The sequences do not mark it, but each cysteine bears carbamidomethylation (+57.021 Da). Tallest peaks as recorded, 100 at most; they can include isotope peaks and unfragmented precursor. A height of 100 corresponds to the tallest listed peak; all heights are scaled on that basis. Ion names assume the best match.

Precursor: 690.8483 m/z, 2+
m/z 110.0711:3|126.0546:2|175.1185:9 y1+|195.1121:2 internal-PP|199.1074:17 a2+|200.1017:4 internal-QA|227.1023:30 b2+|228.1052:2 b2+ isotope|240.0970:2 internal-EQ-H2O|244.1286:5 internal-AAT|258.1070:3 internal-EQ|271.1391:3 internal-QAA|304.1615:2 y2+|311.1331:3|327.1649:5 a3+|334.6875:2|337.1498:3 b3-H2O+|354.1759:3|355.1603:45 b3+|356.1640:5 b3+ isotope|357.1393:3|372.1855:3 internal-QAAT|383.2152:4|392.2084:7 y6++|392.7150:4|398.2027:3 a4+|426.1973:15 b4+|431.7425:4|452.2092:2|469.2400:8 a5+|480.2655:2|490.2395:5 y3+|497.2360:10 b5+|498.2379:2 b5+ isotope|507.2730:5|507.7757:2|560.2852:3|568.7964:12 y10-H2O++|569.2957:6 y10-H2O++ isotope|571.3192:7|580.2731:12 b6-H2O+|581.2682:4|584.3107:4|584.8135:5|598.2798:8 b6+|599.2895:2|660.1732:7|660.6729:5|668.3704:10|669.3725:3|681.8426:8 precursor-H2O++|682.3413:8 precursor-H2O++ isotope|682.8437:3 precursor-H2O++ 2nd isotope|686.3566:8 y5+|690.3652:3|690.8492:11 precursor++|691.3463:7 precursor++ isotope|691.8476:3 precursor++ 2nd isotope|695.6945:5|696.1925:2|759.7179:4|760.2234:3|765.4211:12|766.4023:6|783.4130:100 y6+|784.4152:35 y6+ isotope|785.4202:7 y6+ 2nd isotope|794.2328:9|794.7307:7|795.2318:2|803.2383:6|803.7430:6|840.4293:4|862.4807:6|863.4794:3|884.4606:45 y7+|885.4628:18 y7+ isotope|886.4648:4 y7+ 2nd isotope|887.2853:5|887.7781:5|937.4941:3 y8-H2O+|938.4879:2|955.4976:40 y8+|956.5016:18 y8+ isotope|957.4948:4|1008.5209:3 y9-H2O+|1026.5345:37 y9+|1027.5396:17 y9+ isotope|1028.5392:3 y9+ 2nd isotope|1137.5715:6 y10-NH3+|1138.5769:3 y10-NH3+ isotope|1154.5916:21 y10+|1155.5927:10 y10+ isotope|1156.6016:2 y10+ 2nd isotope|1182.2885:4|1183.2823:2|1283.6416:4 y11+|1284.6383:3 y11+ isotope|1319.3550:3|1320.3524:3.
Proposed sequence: PEQAATPPVWER
Reliability: 0.99
PTMs: none | Formula: C62H93N17O19 | Theoretical neutral mass: 1379.6834 Da | From protein: Zinc finger protein 414 (ZNF414, Q96IQ9) | Location: 47-58 | Species: Homo sapiens | Neutral mass: 1379.682 Da | Order not fixed by the main ion series: P8-V9

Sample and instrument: Taxon: Homo sapiens. MS/MS fragmentation: HCD.